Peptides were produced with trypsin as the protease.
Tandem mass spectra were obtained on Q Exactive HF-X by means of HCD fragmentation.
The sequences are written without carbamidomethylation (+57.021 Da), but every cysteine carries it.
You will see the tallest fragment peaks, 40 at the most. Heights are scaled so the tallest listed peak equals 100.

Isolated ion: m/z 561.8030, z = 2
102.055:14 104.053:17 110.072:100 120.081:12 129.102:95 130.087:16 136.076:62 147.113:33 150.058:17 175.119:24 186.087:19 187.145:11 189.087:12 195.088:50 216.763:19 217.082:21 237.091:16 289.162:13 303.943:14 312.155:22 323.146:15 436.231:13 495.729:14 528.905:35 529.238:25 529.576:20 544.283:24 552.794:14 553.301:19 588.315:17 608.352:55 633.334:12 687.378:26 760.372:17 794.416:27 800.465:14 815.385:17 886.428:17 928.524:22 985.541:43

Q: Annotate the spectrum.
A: y1 175.119 | y2 289.162 | y5 588.315 | y6 687.378 | y7 800.465 | y8 928.524 | y9 985.541 | b2 195.088 | b3 323.146 | b4 436.231 | E immonium 102.055 | H immonium 110.072

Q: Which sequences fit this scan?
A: HGQIVGLENR
Assignment confidence: 99%
Runners-up: none in contention

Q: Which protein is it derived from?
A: Coiled-coil domain-containing protein 68 (Ccdc68, Q8BVC4), residues 183 to 192.

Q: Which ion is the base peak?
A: m/z 110.072 = H immonium; the immonium ion of histidine.